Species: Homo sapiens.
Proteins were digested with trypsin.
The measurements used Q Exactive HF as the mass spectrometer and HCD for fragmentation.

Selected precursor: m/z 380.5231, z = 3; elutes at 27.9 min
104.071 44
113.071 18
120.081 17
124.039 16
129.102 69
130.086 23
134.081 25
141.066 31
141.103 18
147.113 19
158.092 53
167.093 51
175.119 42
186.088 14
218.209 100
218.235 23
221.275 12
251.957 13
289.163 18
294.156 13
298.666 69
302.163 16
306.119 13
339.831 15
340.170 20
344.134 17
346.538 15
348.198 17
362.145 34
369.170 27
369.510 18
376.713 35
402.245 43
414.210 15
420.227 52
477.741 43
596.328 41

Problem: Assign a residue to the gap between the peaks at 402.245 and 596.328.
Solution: Here the gap is 194.083, a match for histidine (H) with carbamidomethylation with its residue mass of 194.080.

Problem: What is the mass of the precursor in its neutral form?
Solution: Using (m/z − 1.00728) × 3, the mass is 1138.547 Da.

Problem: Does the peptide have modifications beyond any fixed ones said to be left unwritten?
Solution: Yes, the peptide has carbamidomethylation on H7.

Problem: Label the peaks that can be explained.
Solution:
a2: 158.092
y1: 175.119
b2: 186.088
y2: 289.163
y4++: 298.666
y5++: 348.198
y6++: 376.713
y3: 402.245
y7++: 420.227
y8++: 477.741
y4: 596.328

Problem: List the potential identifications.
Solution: NADSGVH(+57.02)LNR
Match confidence: good

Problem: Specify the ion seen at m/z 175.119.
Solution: The ion at m/z 175.119 is y1, corresponding to the last residue (R), charge 1+.

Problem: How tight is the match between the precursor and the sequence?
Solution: Computed m/z 380.5233, giving -0.4 ppm error.

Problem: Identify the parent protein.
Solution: Zinc finger CCCH domain-containing protein 14 (ZC3H14, Q6PJT7), residues 222 to 231.